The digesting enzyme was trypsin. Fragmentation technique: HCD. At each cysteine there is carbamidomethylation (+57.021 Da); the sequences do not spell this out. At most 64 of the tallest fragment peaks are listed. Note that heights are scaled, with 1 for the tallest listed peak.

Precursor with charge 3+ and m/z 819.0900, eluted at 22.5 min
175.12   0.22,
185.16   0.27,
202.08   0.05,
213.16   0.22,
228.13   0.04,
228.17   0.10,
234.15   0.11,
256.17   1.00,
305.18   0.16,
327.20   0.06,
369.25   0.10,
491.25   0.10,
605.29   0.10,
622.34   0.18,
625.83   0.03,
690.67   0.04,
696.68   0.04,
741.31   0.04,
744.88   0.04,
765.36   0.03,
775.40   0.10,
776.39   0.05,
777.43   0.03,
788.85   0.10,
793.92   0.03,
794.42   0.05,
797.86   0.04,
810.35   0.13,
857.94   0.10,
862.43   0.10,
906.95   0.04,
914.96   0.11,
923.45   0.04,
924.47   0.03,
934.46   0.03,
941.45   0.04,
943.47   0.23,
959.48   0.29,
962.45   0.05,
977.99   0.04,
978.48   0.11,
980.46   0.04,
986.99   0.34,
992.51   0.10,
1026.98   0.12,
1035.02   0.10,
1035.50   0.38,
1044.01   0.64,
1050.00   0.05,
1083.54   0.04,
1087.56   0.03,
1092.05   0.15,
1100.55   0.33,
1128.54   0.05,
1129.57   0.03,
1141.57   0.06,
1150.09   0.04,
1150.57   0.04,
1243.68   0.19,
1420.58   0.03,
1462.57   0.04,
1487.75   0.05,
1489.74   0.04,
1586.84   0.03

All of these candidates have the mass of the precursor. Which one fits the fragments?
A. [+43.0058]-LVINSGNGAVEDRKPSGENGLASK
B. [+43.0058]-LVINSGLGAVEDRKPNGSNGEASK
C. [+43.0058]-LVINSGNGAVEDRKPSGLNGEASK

Selected: C, [+43.0058]-LVINSGNGAVEDRKPSGLNGEASK. A count of matched b and y ions gives 20 for A, 12 for B and 22 for C.

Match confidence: 0.99
Annotation:
y2	234.15
y3	305.18
y5	491.25
y6	605.29
y8	775.40
y9	862.43
y10	959.48
y11	1087.56
y12	1243.68
y12^2	622.34
y14	1487.75
y15	1586.84
y15^2	793.92
y17^2	857.94
y18^2	914.96
y19^2	943.47
y20^2	986.99
y21^2	1044.01
y22^2	1100.55
y23^2	1150.09
b2	256.17
b3	369.25
y10-H2O	941.45
y19-H2O^2	934.46
y20-H2O^2	977.99
y20-NH3^2	978.48
y21-H2O^2	1035.02
y21-NH3^2	1035.50
y22-NH3^2	1092.05
y23-NH3^2	1141.57
a2	228.17
internal VI-CO	185.16
internal NS	202.08
internal VI	213.16
internal IN	228.13
internal VIN	327.20
y15^2 isotope	794.42